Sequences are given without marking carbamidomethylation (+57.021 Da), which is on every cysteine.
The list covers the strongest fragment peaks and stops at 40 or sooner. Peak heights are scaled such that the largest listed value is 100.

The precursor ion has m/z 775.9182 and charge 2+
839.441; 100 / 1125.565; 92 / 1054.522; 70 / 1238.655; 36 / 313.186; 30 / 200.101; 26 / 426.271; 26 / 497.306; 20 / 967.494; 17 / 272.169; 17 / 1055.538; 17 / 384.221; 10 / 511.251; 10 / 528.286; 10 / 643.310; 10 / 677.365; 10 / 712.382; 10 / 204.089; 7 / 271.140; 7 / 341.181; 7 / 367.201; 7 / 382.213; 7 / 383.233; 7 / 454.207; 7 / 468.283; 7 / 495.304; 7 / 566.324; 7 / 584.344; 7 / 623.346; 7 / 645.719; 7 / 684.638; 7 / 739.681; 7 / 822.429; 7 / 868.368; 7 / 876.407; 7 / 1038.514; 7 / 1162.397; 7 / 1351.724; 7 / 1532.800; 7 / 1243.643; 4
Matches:
* AQILASQPVDQQPR (confidence 99%)
Formula: C66H111N21O22
Monoisotopic mass: 1549.8213 Da
Precursor error: +0.4 ppm
Measured neutral mass: 1549.822 Da
Annotated peaks: b2 200.10 | y2 272.17 | b3 313.19 | b4 426.27 | b5 497.31 | y4 528.29 | b6-H2O 566.32 | b6 584.34 | y5 643.31 | y7 839.44 | y8 967.49 | y9 1054.52 | y10 1125.57 | y11 1238.66 | y12 1351.72

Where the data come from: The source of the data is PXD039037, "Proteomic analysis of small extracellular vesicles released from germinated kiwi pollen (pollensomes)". organism=Actinidia chinensis. Recorded for this sample: material: extracellular vesicles from pollen; treatment: germinated pollen; medium: germination medium (10% sucrose, boric acid, calcium nitrate). The protein sample was treated with trypsin for digestion. Mass spectrometer: TripleTOF 6600.